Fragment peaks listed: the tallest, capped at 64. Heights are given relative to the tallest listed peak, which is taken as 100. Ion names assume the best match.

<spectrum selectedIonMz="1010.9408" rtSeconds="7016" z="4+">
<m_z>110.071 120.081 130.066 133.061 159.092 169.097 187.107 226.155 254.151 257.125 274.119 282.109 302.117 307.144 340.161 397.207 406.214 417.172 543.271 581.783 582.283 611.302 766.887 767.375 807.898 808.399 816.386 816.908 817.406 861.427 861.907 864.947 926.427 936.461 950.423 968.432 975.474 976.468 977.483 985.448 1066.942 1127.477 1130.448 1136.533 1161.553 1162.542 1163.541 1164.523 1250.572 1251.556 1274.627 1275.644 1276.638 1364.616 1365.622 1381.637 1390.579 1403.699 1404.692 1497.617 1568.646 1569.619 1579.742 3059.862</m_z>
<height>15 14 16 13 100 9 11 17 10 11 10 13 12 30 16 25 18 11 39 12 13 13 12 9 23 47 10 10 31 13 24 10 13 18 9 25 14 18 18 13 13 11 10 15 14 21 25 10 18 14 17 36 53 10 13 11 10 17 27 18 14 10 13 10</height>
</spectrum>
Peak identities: none made
Ranked matches: no reliable match
Neutral mass: 4039.734 Da

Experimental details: The sample originates from Mus musculus. Sample conditions: strain: Flp-In T-REx 293; material: cells; genotype: TBLR1 knockout; treatment: bait: wild-type TBLR1-mCherry. Peptides were generated by digestion with trypsin. Precursors were fragmented using HCD.